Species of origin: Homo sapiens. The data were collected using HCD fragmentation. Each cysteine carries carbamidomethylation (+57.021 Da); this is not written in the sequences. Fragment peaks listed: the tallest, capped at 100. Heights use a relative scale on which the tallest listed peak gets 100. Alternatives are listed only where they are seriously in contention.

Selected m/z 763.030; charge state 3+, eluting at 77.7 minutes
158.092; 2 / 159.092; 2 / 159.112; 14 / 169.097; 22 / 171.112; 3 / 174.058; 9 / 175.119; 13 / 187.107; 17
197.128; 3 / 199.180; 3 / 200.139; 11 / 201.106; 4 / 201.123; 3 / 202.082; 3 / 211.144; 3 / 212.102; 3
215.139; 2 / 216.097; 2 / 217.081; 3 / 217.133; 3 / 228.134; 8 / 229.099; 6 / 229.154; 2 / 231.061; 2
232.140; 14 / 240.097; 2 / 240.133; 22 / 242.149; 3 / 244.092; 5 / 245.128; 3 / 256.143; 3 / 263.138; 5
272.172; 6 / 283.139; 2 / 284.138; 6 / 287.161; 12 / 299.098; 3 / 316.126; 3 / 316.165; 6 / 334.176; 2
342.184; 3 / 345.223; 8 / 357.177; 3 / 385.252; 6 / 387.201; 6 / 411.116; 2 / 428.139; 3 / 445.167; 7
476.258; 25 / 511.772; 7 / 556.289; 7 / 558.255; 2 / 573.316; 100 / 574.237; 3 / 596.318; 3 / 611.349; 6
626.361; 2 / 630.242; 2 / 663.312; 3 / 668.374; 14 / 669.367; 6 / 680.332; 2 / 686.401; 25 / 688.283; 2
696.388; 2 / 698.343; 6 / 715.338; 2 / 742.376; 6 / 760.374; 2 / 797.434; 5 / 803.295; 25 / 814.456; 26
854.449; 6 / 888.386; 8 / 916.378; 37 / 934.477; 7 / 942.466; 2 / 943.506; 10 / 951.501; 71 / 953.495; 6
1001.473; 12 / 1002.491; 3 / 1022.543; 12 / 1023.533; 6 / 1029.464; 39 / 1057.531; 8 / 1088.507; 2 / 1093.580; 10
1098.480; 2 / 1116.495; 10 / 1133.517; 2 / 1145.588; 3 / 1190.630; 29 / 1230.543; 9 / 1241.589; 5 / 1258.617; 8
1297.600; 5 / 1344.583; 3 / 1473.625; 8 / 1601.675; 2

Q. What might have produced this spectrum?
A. (ac)-MDDQRDLISNNEQLPMLGR (0.99)

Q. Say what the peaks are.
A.
  573.316 y5
  1029.464 b8
  916.378 b7
  814.456 y7
  476.258 y4
  686.401 y6
  803.295 b6
  232.140 y2
  175.119 y1
  287.161 y5^2
  1001.473 a8
  943.506 y8
  1116.495 b9
  174.058 b1
  1230.543 b10
  1473.625 b12
  888.386 a7
  1258.617 y11
  1057.531 y9
  345.223 y3
  445.167 SNNE internal
  556.289 y5-17
  669.367 y6-17
  229.099 PM internal
  1241.589 y11-17
  244.092 DQ internal
  797.434 y7-17
  201.106 PM-28 internal
  202.082 SN internal
  1344.583 b11
  201.123 IS internal
  242.149 QL internal
  316.126 SNN internal
  171.112 LG internal
  342.184 LPM internal
  211.144 LP internal
  1098.480 b9-18
  216.097 DQ-28 internal
  231.061 DD internal
  158.092 y1-17
  1088.507 a9
  1601.675 b13

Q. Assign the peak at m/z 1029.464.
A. m/z 1029.464 represents b8, namely the first 8 residues (MDDQRDLI), charge 1+.

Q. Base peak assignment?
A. mz=573.316; ion=y5; description=the last 5 residues (PMLGR), charge 1+